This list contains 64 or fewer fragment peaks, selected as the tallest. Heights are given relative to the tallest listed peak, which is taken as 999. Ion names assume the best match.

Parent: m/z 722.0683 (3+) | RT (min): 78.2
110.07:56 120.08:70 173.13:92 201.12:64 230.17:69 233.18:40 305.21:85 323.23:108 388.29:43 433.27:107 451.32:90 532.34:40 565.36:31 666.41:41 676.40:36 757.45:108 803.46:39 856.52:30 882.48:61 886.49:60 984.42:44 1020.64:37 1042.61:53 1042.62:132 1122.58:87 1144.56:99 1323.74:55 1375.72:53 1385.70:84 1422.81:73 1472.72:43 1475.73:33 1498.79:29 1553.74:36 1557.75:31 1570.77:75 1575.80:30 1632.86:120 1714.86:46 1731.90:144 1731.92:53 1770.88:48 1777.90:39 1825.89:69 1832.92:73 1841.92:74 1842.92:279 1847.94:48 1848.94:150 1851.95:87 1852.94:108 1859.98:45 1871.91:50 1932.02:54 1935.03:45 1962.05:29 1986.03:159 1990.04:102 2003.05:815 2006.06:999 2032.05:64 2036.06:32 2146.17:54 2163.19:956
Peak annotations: y1 = 451.32, y2 = 565.36, y3 = 666.41, y6 = 1020.64, y9 = 1375.72, y12 = 1632.86, y13 = 1731.92, b1 = 433.27, b2 = 532.34, b4 = 676.40, b8 = 1144.56, b10 = 1385.70, b11 = 1498.79, cleaved tag = 305.21
Putative peptide: [+304.2071]-QVGSISMDLQLTNK[+304.2071] and a sodium ion in place of a proton (+21.982 Da), position not fixed by the fragments - 40%
Neutral mass: 2163.183 Da

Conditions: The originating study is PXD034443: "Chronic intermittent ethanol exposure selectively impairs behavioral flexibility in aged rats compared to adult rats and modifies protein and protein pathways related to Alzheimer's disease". Origin (species): Rattus norvegicus. Sample details: material: hippocampus; time: aged (70 weeks old at start); tmt mix: ethanol gavage and water gavage rats; fraction: 9. Cleavage enzyme: trypsin. Data acquired on Q Exactive HF.